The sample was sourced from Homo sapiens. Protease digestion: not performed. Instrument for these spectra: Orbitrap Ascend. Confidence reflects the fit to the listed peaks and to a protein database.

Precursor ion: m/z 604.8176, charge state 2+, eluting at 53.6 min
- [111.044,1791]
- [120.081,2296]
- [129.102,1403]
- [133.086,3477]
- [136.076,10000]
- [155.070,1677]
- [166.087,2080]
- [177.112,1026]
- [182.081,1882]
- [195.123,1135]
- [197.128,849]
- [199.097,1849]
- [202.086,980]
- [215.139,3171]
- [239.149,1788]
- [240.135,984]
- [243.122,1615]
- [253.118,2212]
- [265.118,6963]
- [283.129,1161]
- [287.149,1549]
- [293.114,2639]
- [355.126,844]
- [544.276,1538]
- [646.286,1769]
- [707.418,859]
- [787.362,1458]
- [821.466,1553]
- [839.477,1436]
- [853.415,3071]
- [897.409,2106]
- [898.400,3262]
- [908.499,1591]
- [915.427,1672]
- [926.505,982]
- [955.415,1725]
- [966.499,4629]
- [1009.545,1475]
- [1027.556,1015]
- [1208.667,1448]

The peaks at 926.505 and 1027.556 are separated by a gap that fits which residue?
The interval measures 101.051 and matches threonine (T), residue mass 101.048.

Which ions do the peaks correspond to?
m/z 182.081: y1
m/z 283.129: y2
m/z 853.415: y7
m/z 966.499: y8
m/z 839.477: b7
m/z 926.505: b8
m/z 1027.556: b9
m/z 265.118: y2-H2O
m/z 707.418: b6-H2O
m/z 821.466: b7-H2O
m/z 908.499: b8-H2O
m/z 1009.545: b9-H2O
m/z 215.139: a2
m/z 136.076: imm Y

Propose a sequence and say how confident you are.
ELINRVNSTY
Probability: 99%
Looks chimeric with: YEQDQKYSF, charge 2, m/z 604.27; its peaks: y1 166.087, y2 253.118, b2 293.114, y4 544.276, y6 787.362, y7 915.427, b7 955.415